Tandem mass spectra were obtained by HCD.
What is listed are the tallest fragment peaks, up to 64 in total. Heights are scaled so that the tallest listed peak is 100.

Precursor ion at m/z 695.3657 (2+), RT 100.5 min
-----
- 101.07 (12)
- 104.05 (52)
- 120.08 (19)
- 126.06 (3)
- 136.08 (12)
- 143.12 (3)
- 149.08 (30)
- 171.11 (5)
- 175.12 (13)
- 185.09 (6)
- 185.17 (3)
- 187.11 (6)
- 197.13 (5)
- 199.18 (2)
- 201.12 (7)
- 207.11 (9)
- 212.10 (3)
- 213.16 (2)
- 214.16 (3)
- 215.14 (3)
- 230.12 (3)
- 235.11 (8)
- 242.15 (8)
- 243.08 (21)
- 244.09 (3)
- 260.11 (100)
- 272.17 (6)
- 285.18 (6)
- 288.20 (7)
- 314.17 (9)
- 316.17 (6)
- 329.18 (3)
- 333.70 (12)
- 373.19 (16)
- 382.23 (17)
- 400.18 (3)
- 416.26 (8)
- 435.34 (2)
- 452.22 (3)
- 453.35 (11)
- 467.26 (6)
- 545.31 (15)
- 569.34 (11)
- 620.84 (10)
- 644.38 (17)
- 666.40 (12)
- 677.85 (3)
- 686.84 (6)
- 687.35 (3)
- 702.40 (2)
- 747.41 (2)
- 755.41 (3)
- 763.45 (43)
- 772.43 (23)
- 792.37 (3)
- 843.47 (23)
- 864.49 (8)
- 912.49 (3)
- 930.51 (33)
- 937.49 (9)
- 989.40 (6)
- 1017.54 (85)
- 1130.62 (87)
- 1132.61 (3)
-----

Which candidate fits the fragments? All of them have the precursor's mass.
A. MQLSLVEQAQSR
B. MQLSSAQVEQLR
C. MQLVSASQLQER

The answer is B, MQLSSAQVEQLR. Matching b and y ions: 6 for A, 12 for B and 6 for C.

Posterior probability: 99%
Fragment ions: [(260.11, "b2+"), (1130.62, "y10+"), (1017.54, "y9+"), (104.05, "imm. M"), (930.51, "y8+"), (843.47, "y7+"), (772.43, "y6+"), (243.08, "b2-NH3+"), (644.38, "y5+"), (373.19, "b3+"), (545.31, "y4+"), (175.12, "y1+"), (101.07, "imm. Q"), (620.84, "y11-H2O++"), (242.15, "int QL"), (416.26, "y3+"), (288.20, "y2+"), (201.12, "int LS"), (214.16, "int QL-CO"), (755.41, "y6-NH3+"), (329.18, "int QLS"), (912.49, "y8-H2O+")]